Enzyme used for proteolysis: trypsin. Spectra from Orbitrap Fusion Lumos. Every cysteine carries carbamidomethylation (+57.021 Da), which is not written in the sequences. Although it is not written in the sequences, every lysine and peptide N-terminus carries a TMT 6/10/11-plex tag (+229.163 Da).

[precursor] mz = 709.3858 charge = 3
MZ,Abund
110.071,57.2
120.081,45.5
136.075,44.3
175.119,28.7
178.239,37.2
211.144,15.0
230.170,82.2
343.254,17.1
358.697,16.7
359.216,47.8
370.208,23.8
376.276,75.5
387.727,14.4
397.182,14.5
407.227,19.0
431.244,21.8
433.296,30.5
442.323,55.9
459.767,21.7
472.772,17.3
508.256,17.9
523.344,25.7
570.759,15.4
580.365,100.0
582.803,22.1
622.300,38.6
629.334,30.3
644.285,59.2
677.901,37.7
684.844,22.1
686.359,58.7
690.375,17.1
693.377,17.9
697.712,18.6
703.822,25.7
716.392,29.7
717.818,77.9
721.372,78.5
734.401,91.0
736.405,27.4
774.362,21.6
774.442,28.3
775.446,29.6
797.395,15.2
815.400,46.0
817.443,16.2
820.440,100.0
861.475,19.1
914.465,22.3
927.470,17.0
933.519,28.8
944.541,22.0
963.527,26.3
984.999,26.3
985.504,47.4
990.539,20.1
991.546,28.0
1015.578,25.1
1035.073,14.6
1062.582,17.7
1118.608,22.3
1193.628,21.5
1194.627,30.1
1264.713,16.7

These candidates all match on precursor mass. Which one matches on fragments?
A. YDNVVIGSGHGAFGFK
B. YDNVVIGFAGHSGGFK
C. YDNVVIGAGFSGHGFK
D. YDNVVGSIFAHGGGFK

C: YDNVVIGAGFSGHGFK. The matched b and y ions number 10 for A, 12 for B, 16 for C and 7 for D.

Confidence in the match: 99%
Matched peaks:
580.365,y3
820.440,b5
230.170,tag ion
721.372,b4
376.276,y1
110.071,imm(H)
359.216,y4++
120.081,imm(F)
136.075,imm(Y)
622.300,b3
1194.627,y10 isotope
933.519,b6
774.442,y5
523.344,y2
1118.608,b9
431.244,y6++
1193.628,y10
990.539,b7
861.475,y6
693.377,a4
508.256,b2
387.727,y5++